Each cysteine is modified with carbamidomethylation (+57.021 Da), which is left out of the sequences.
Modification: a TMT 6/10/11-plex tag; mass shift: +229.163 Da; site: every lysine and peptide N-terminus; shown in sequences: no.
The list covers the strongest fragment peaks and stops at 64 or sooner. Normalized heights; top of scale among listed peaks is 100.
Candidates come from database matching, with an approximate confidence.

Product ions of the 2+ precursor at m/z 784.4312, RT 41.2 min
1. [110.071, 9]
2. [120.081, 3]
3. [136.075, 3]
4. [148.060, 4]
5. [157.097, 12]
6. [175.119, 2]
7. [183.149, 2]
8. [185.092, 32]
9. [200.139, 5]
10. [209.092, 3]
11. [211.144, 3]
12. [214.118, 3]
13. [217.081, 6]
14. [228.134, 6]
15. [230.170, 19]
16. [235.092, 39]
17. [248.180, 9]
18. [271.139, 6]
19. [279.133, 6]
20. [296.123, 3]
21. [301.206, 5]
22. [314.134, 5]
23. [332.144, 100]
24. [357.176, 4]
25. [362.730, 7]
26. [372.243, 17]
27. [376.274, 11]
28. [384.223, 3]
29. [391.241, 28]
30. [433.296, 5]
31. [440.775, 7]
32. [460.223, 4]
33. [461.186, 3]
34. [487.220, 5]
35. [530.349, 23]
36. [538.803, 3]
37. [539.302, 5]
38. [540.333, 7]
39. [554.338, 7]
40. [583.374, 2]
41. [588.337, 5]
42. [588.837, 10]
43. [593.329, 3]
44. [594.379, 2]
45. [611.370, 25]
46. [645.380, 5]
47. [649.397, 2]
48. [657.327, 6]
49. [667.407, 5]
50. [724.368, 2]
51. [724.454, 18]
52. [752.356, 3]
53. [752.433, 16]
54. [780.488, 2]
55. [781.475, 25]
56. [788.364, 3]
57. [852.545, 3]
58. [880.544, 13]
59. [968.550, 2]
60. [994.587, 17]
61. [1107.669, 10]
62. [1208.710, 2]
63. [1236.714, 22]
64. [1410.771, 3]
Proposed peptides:
1. AAPAALGVNIEPSE - 99%
PTMs: only the fixed ones
Calculated mass: 1566.8456 Da
Precursor mass error: +1.4 ppm
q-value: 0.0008
Measured neutral mass: 1566.848 Da
Residues the ladder does not order: P3-A4
Peak annotations: 148.060 = y1; 157.097 = GV internal; 185.092 = PS internal; 200.139 = NI-CO internal; 214.118 = VN internal; 217.081 = y2-H2O; 228.134 = NI internal; 230.170 = intact tag; 235.092 = y2; 271.139 = GVN internal; 301.206 = b1; 314.134 = y3-H2O; 332.144 = y3; 357.176 = NIE internal; 372.243 = b2; 384.223 = LGVN internal; 461.186 = y4; 540.333 = b4; 583.374 = a5; 611.370 = b5; 724.454 = b6; 781.475 = b7; 852.545 = a8; 880.544 = b8; 994.587 = b9; 1107.669 = b10; 1208.710 = a11; 1236.714 = b11

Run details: Sample origin: Oceanidesulfovibrio marinus. Experimental condition: run type: fraction series; strain: CS1; material: cells. Digestion of the proteins employed trypsin. Instrument = Q Exactive Plus; fragmentation = HCD.